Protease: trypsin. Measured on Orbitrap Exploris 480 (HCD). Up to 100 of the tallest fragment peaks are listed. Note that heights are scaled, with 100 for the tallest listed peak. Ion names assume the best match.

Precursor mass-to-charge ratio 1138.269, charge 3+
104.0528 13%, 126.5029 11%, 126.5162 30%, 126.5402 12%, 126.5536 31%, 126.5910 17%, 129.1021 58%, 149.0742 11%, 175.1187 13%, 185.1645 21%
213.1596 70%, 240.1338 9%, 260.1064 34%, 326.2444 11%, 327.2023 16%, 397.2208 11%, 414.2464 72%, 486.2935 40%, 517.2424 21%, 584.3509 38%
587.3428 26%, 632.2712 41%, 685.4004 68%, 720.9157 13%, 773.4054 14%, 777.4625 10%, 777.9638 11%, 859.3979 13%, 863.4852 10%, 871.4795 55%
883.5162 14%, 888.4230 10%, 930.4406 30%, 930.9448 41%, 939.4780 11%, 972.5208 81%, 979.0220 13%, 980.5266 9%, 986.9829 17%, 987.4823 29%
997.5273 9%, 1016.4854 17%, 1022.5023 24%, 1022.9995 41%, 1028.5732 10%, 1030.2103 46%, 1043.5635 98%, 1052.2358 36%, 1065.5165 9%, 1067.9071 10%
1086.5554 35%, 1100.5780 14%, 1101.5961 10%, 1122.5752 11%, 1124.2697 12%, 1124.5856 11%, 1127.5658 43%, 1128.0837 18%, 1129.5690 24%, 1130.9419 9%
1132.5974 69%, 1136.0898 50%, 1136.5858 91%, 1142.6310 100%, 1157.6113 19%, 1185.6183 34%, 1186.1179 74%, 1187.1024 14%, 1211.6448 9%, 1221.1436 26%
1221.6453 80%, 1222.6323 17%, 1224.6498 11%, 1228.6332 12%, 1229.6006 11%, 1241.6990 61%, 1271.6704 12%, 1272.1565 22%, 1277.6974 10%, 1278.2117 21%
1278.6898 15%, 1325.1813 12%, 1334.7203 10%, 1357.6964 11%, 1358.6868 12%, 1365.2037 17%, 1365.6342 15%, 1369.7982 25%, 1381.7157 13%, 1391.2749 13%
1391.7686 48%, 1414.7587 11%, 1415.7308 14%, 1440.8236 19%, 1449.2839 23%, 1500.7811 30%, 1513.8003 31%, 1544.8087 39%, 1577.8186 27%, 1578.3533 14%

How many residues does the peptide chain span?
Length: 32 residues.

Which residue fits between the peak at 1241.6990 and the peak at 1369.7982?
Observed 128.0992, residue mass 128.0950, matched to lysine (K).

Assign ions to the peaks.
y1 175.1187
y4 414.2464
y6 584.3509
y7 685.4004
y8 871.4795
y9 972.5208
y10 1043.5635
y11 1142.6310
y12 1241.6990
y13 1369.7982
y14 1440.8236
y14^2 720.9157
y15^2 777.4625
y17^2 863.4852
y24^2 1277.6974
y27^2 1391.2749
b2 260.1064
b4 517.2424
b5 632.2712
b8 859.3979
b10 1100.5780
b17^2 930.4406
b18^2 986.9829
b19^2 1022.5023
b20^2 1086.5554
b21^2 1136.0898
b22^2 1185.6183
b23^2 1221.1436
b24^2 1271.6704
y4-NH3 397.2208
b21-NH3^2 1127.5658
prec-NH3^3 1132.5974
internal-PAA 240.1338
immonium M 104.0528
y15^2 M+1 777.9638
b17^2 M+1 930.9448
b18^2 M+1 987.4823
b19^2 M+1 1022.9995
b21^2 M+1 1136.5858
b22^2 M+1 1186.1179

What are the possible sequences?
- MQKEDGGLLKEEVTEGDIAKVVATWTGIPAAR (99%)

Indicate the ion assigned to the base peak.
m/z 1142.6310, ion y11, the last 11 residues (VATWTGIPAAR), charge 1+.

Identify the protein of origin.
Chaperone protein ClpB (clpB, B2UQD4), residues 522 to 553.

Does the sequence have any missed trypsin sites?
Uncut after K3, K10 and K20; total 3.

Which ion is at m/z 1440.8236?
m/z 1440.8236 is assigned as y14, that is, the last 14 residues (AKVVATWTGIPAAR), charge 1+.